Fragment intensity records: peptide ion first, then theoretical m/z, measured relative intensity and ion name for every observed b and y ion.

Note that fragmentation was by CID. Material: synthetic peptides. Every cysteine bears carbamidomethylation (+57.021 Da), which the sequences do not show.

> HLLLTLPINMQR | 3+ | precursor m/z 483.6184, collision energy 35
<pre>
274.634:2 [y(4)++];
303.178:3 [y(2)];
346.229:4 [b(6)++];
379.703:100 [y(6)++];
394.755:16 [b(7)++];
434.218:4 [y(3)];
436.245:6 [y(7)++];
451.297:12 [b(8)++];
477.318:6 [b(4)];
508.319:2 [b(9)++];
548.261:12 [y(4)];
573.839:4 [b(10)++];
578.366:11 [b(5)];
637.868:2 [b(11)++];
661.345:4 [y(5)];
691.450:46 [b(6)];
758.398:23 [y(6)]
</pre>

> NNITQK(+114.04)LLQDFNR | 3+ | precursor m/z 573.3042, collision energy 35
<pre>
175.119:1 [y(1)];
229.093:21 [b(2)];
289.162:4 [y(2)];
340.162:9 [y(5)++];
342.177:36 [b(3)];
396.704:17 [y(6)++];
407.214:2 [b(6)++];
436.230:17 [y(3)];
443.225:8 [b(4)];
453.246:7 [y(7)++];
463.756:10 [b(7)++];
520.298:16 [b(8)++];
551.257:47 [y(4)];
584.328:4 [b(9)++];
638.344:9 [y(9)++];
641.841:9 [b(10)++];
679.316:83 [y(5)];
688.868:100 [y(10)++];
715.375:2 [b(11)++];
745.410:71 [y(11)++];
772.397:2 [b(12)++];
792.400:27 [y(6)];
802.431:4 [y(12)++];
813.421:4 [b(6)];
905.484:4 [y(7)];
926.505:11 [b(7)];
1039.589:4 [b(8)]
</pre>

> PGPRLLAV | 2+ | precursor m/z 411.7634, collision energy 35
<pre>
118.086:3 [y(1)];
155.081:7 [b(2)];
189.123:19 [y(2)];
261.163:7 [b(5)++];
302.207:2 [y(3)];
317.705:40 [b(6)++];
334.726:5 [y(6)++];
353.224:100 [b(7)++];
521.319:8 [b(5)];
634.404:49 [b(6)];
668.445:25 [y(6)];
705.441:62 [b(7)];
725.467:17 [y(7)]
</pre>